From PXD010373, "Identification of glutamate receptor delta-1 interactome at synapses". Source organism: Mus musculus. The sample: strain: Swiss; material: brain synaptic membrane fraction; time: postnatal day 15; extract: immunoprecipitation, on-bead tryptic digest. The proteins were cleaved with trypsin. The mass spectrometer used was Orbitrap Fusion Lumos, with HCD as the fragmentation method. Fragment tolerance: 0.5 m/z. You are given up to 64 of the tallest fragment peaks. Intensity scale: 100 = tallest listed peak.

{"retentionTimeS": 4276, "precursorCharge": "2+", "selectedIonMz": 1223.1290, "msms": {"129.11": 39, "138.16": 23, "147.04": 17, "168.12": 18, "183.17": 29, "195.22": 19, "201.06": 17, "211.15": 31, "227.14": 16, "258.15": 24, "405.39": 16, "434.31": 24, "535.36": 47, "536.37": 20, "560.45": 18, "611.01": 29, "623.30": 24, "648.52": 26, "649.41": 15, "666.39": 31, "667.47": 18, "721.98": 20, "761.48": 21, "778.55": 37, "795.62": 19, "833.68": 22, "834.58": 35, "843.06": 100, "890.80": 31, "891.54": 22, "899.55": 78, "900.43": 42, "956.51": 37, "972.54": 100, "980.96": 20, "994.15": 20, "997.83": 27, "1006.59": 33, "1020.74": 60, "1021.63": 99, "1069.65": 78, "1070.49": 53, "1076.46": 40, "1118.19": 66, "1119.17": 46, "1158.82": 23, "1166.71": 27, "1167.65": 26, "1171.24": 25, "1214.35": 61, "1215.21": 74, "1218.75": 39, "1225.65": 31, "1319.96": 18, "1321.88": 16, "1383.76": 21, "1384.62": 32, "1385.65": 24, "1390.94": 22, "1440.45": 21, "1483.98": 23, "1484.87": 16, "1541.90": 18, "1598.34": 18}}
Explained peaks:
843.06,b13^2
899.55,b14^2
1214.35,p-H2O^2
535.36,y5
129.11,y1-H2O
778.55,b12^2
1006.59,b16^2
1166.71,y10
648.52,y6 or y11^2
434.31,y4
623.30,b5
1158.82,y19^2
761.48,y7
536.37,y5+i
721.98,b11^2
147.04,y1
Ranked matches:
- EIHQDWANREYIEIITSSIK - 0.99
Molecular formula: C109H169N29O35 | Calculated monoisotopic mass: 2444.2336 Da | Error: +4.0 ppm | Intensity explained: 28% | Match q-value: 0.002 | Protein: Protein BRICK1 (Brk1, Q91VR8) | Taxon: Mus musculus | Stretches of unproven order: I2-D5, W6-E10, S17-I19